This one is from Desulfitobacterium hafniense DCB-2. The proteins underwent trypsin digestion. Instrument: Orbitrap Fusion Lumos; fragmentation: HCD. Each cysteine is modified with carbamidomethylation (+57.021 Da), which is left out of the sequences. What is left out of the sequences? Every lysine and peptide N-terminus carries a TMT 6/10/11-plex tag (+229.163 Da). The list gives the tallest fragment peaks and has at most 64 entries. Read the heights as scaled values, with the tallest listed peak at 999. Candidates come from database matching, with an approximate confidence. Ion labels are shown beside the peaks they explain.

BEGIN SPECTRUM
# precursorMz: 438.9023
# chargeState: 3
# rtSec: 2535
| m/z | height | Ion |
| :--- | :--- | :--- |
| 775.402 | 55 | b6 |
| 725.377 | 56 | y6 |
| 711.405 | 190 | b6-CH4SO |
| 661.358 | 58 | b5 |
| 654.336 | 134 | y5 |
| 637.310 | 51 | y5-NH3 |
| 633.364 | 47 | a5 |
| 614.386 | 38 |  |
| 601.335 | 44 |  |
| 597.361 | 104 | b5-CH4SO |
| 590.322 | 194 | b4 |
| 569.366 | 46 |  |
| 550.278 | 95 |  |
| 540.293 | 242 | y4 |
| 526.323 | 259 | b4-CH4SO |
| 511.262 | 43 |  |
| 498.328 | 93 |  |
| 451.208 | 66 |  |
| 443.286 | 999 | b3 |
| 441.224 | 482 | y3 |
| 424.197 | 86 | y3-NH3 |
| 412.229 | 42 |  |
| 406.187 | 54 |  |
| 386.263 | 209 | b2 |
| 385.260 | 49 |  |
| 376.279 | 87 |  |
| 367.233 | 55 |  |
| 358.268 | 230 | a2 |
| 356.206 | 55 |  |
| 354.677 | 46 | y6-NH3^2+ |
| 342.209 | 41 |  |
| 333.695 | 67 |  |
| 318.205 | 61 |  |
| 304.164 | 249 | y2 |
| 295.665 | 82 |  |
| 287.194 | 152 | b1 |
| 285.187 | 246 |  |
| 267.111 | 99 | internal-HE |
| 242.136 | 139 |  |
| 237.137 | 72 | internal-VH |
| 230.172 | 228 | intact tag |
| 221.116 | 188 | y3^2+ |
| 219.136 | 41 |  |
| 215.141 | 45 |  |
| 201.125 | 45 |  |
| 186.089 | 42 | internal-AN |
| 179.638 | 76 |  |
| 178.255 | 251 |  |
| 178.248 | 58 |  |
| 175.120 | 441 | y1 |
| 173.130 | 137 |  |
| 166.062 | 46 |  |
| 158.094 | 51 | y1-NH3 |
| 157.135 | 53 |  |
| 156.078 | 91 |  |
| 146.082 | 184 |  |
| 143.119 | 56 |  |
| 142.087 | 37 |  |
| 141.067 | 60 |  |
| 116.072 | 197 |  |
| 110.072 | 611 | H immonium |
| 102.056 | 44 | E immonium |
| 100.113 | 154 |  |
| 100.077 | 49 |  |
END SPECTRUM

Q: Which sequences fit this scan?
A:
  GVGM[+15.9949]ANVHER (confidence 0.99)